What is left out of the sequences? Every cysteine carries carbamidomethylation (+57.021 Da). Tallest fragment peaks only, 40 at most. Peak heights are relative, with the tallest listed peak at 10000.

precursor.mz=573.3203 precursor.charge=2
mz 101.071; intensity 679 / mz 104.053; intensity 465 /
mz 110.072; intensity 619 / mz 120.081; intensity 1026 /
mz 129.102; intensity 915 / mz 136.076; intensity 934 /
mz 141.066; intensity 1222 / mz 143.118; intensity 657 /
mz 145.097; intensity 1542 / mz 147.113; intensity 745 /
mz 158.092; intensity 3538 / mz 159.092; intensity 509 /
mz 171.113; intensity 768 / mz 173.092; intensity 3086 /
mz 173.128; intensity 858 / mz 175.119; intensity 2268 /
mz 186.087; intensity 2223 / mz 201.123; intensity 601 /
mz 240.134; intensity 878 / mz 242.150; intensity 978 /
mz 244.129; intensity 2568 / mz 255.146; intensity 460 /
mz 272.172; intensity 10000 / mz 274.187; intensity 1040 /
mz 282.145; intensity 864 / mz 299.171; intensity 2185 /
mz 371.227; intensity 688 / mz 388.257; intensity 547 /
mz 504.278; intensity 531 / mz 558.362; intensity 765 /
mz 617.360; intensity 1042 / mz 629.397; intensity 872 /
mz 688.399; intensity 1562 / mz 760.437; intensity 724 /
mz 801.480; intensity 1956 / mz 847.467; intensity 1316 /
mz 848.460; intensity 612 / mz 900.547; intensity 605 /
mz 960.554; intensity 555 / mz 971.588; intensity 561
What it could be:
  NALSMAGLQIK (very strong, 99%)
Chemical formula: C49H88N14O15S
Calculated monoisotopic mass: 1144.6274 Da
Matched intensity: 33%
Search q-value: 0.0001
Source protein: Chaperone dnaK (NCU09485, Q7SBZ8)
Protein's organism: Neurospora crassa
Neutral mass: 1144.626 Da
Residues whose order the peaks leave open: N1-A2, G7-L8, Q9-I10
Fragment ions:
mz 101.071; intensity 679; ion imm. Q / mz 104.053; intensity 465; ion imm. M /
mz 110.072; intensity 619; ion ? / mz 120.081; intensity 1026; ion ? /
mz 129.102; intensity 915; ion y1-H2O / mz 136.076; intensity 934; ion ? /
mz 141.066; intensity 1222; ion ? / mz 143.118; intensity 657; ion ? /
mz 145.097; intensity 1542; ion ? / mz 147.113; intensity 745; ion y1 /
mz 158.092; intensity 3538; ion a2 / mz 159.092; intensity 509; ion ? /
mz 171.113; intensity 768; ion ? / mz 173.092; intensity 3086; ion ? /
mz 173.128; intensity 858; ion ? / mz 175.119; intensity 2268; ion ? /
mz 186.087; intensity 2223; ion b2 / mz 201.123; intensity 601; ion ? /
mz 240.134; intensity 878; ion ? / mz 242.150; intensity 978; ion int AGL /
mz 244.129; intensity 2568; ion ? / mz 255.146; intensity 460; ion ? /
mz 272.172; intensity 10000; ion ? / mz 274.187; intensity 1040; ion ? /
mz 282.145; intensity 864; ion b3-NH3 / mz 299.171; intensity 2185; ion b3 /
mz 371.227; intensity 688; ion y3-NH3 / mz 388.257; intensity 547; ion y3 /
mz 504.278; intensity 531; ion ? / mz 558.362; intensity 765; ion y5 /
mz 617.360; intensity 1042; ion ? / mz 629.397; intensity 872; ion y6 /
mz 688.399; intensity 1562; ion ? / mz 760.437; intensity 724; ion y7 /
mz 801.480; intensity 1956; ion ? / mz 847.467; intensity 1316; ion y8 /
mz 848.460; intensity 612; ion ? / mz 900.547; intensity 605; ion ? /
mz 960.554; intensity 555; ion y9 / mz 971.588; intensity 561; ion ?

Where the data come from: The sample comes from Neurospora crassa. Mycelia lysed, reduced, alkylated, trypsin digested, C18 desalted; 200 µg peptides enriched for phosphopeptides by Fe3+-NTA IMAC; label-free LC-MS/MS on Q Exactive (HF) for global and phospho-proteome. Recorded for this sample: strain: FGSC 2489; genotype: wild type; medium: Vogel's salts, pre-grown on 2% sucrose; treatment: glucomannodextrins; dose: 2 mM; time: 2 minute. Digestion enzyme: trypsin.